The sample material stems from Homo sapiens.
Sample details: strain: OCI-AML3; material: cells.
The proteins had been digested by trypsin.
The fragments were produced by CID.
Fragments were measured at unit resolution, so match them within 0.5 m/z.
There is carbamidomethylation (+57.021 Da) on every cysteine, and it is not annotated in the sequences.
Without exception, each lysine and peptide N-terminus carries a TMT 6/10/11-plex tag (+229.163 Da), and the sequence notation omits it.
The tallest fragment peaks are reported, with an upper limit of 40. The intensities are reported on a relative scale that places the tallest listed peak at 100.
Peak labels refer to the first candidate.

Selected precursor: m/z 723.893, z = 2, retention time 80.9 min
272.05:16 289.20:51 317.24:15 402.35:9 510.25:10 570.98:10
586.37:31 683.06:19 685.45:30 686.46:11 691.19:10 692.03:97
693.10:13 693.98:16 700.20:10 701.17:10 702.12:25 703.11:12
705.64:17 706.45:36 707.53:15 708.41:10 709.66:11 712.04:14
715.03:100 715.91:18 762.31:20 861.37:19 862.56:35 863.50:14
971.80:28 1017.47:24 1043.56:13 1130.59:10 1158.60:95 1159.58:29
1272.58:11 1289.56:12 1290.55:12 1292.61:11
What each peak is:
762.31 → y7
861.37 → y8 +V
1017.47 → y10 +GV
1130.59 → y11 +I
317.24 → b1 +S
586.37 → b4 +IGV
685.45 → b5 +V
1043.56 → b9
1158.60 → b10 +D
1272.58 → b11 +N
272.05 → y2-NH3
402.35 → a2
289.20 → y2 or a1
715.03 → precursor-H2O²⁺
686.46 → b5 iso1
1159.58 → b10 iso1
Best match: SIGVVGTAEDNR (99%)
Mods: only the fixed ones
Cleavage: one end was not made by the enzyme